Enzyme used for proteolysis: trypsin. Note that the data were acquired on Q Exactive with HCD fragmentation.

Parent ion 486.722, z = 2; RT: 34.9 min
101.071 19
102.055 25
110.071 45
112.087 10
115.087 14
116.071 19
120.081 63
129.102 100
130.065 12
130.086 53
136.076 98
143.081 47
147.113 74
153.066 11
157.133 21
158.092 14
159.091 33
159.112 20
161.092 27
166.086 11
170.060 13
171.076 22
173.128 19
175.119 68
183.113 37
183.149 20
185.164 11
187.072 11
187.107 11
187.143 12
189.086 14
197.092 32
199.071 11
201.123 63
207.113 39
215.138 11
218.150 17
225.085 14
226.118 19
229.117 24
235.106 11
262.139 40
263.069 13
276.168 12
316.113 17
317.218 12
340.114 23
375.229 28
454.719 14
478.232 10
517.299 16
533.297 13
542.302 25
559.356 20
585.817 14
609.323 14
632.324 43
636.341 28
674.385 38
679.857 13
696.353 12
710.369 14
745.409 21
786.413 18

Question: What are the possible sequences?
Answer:
* M(+15.99)DTSFIDK [0.99]

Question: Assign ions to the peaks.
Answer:
- y1-H2O, 129.102
- y1, 147.113
- imm. F, 120.081
- y1-NH3, 130.086
- y2, 262.139
- y6, 710.369
- precursor-CH4SO 2+, 454.719
- y5, 609.323
- b2, 263.069
- b2-CH4SO, 199.071